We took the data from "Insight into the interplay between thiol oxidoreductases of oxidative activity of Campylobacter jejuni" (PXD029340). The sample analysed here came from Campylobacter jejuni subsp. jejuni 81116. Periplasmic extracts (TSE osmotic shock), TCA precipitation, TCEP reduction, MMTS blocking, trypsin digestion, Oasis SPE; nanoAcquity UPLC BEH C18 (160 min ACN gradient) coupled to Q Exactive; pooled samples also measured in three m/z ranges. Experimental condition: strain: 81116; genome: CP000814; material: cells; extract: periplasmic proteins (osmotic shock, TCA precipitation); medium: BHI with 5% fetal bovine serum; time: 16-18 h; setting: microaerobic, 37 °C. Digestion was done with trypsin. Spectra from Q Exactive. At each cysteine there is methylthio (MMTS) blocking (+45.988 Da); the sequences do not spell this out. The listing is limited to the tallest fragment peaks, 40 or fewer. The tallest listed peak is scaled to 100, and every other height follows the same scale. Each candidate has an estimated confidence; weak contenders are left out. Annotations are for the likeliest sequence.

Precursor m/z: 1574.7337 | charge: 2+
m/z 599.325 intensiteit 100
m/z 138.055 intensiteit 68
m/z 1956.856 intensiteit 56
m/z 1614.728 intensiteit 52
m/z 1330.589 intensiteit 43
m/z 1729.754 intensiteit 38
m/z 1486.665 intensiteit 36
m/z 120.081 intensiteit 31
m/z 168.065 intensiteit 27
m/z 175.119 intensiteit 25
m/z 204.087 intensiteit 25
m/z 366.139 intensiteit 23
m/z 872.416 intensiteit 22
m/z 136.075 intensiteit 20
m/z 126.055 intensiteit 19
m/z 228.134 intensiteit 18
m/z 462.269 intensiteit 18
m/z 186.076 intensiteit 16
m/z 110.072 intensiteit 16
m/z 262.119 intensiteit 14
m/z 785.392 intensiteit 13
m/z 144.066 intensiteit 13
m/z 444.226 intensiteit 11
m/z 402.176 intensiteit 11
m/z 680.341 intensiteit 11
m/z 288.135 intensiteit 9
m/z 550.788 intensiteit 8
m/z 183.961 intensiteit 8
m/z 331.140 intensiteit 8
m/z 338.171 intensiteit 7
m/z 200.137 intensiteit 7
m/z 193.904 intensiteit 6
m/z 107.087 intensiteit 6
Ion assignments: 175.119 = y_1 +R, 462.269 = y_4 +STV, 599.325 = y_5 +H, 785.392 = y_7 +AD, 872.416 = y_8 +S, 1330.589 = y_12, 1486.665 = y_14 +GV, 1614.728 = y_15 +Q, 1729.754 = y_16 +D, 228.134 = b_2 +LN, 680.341 = b_6, 444.226 = b_4-H2O, 200.137 = a_2, 262.119 = int(NF), 110.072 = H immonium, 120.081 = F immonium, 136.075 = Y immonium
Candidate peptides:
1. LNFSAFYSYVNLDQGVNTNESADHSTVR (confidence 90%)
PTMs: none; Molecular formula: C137H202N38O48; Theoretical neutral mass: 3147.4534 Da; Mass error: -0.2 ppm; Bond coverage: 11 of 27; Protein match: Major outer membrane protein (porA, P80672); Location: 390-417; Organism: Campylobacter jejuni; Measured neutral mass: 3147.453 Da; Residues the ladder does not order: L1-N2, F3-F6, Y7-L12, G15-V16, N17-E20, A22-D23, S25-V27